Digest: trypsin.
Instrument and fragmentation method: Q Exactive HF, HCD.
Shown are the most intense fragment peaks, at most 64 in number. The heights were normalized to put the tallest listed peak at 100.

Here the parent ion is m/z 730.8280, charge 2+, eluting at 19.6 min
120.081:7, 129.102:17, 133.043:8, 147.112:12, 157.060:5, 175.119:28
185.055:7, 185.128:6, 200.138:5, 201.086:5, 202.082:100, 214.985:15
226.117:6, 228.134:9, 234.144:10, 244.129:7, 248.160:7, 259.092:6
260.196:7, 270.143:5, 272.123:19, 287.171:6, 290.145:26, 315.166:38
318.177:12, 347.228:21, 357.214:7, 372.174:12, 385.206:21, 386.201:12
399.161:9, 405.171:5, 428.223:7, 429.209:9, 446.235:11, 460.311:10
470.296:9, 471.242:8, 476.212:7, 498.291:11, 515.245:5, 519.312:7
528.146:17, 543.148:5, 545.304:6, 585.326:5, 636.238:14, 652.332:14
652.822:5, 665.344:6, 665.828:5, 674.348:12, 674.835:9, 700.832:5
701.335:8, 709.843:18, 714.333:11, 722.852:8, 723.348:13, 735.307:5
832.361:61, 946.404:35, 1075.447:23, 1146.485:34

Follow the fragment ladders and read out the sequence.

Neutral mass 1459.641 Da (precursor m/z 730.8280, 2+).

y ladder, starting at 19.018 for water plus a proton, read from the C-terminus:
y1 175.119: +156.101 = R
y2 290.145: +115.026 = D
y3 405.171: +115.026 = D
y4 476.212: +71.041 = A
y5 636.238: +160.026 = C(+57.02)
y6 735.307: +99.069 = V
y7 832.361: +97.054 = P
y8 946.404: +114.043 = N
y9 1075.447: +129.043 = E
y10 1146.485: +71.038 = A
MH+ exceeds the last y ion by 314.16, corresponding to maybe K + W; order not shown

The b ladder begins at 1.007 (a proton) and is read from the N-terminus:
b2 202.082: +201.075 = maybe N + S; order not shown
b3 315.166: +113.084 = L/I
b4 386.201: +71.035 = A
b5 515.245: +129.044 = E

The steps fix (201.075 Da)LAENPVC(cam)ADDR, where a mass stands for residues that they leave open. L is written for L/I.

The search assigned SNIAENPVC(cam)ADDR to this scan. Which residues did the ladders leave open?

- SN: calculated 201.075, observed 201.075
Whole peptide: calculated 1459.636 Da, measured 1459.641.

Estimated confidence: 99%
Ion assignments: 133.04 immonium C(cam); 175.12 y1; 185.06 b2-NH3; 185.13 int. IA; 200.14 int. NI-CO; 201.09 int. AE; 202.08 b2; 228.13 int. NI; 287.17 a3; 290.15 y2; 315.17 b3; 386.20 b4; 405.17 y3; 476.21 y4; 515.25 b5; 636.24 y5; 735.31 y6; 832.36 y7; 946.40 y8; 1075.45 y9; 1146.49 y10